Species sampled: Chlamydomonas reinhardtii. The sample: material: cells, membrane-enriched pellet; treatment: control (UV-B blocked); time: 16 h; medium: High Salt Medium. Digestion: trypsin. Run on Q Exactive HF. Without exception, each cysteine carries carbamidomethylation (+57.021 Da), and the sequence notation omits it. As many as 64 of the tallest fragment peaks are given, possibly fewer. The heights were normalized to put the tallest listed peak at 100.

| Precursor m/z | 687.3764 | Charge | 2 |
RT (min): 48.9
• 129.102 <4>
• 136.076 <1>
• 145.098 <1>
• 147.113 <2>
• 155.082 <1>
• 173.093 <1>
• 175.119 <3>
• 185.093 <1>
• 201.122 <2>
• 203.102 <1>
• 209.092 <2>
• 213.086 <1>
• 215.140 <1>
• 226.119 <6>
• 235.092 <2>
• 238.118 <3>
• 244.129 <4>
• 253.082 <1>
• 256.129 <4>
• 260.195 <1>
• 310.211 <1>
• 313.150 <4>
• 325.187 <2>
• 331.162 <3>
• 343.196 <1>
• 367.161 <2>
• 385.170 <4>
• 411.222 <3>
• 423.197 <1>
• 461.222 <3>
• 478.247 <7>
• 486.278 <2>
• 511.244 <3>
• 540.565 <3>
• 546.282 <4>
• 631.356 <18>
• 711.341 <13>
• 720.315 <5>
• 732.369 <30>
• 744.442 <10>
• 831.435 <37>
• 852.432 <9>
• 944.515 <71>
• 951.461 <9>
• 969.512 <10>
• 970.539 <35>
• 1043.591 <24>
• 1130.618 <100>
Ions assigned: 1130.618 = y9; 944.515 = y7; 831.435 = y6; 732.369 = y5; 1043.591 = y8; 226.119 = b2-H2O; 546.282 = y4; 244.129 = b2; 313.150 = b3-H2O; 331.162 = b3; 175.119 = y1
Best hit: DKSVLVWELER [high]
Modifications: none
Chemical formula: C62H100N16O19
Theoretical neutral mass: 1372.7351 Da
Mass error: +2.3 ppm
Explained intensity: 62%
Cleavages seen: 7 of 10
Order not shown by the fragments: D1-K2, E8-E10